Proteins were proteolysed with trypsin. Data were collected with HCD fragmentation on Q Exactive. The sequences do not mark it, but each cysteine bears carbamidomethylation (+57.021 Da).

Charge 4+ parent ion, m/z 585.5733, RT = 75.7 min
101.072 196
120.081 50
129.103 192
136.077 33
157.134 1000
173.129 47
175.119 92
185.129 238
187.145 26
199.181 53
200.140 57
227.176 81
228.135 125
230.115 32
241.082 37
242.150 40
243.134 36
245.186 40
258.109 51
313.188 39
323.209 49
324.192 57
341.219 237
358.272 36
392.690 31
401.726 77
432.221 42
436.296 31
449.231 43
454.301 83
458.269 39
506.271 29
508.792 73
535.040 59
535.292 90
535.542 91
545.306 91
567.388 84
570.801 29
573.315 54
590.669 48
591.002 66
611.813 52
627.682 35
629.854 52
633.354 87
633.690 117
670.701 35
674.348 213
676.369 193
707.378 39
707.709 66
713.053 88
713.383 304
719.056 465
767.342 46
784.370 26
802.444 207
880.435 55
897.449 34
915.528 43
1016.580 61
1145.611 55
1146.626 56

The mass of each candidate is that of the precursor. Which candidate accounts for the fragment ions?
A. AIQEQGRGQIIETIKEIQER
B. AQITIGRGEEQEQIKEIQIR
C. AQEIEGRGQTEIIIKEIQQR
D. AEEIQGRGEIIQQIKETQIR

The answer is A.

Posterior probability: 99%
Explained peaks: {"y1": 175.119, "y3": 432.221, "y4": 545.306, "y5": 674.348, "y6": 802.444, "y6^2": 401.726, "y7": 915.528, "y7^2": 458.269, "y8": 1016.580, "y8^2": 508.792, "y9": 1145.611, "y9^2": 573.315, "y10^2": 629.854, "y15^3": 590.669, "y16^3": 633.354, "y17^3": 676.369, "y18^3": 719.056, "b2": 185.129, "b3": 313.188, "a2": 157.134, "int. II-28": 199.181, "int. II": 227.176, "int. QE-28": 230.115, "int. IQ": 242.150, "int. IE": 243.134, "int. QE": 258.109, "immonium Q": 101.072, "y15^3 M+1": 591.002, "y16^3 M+1": 633.690}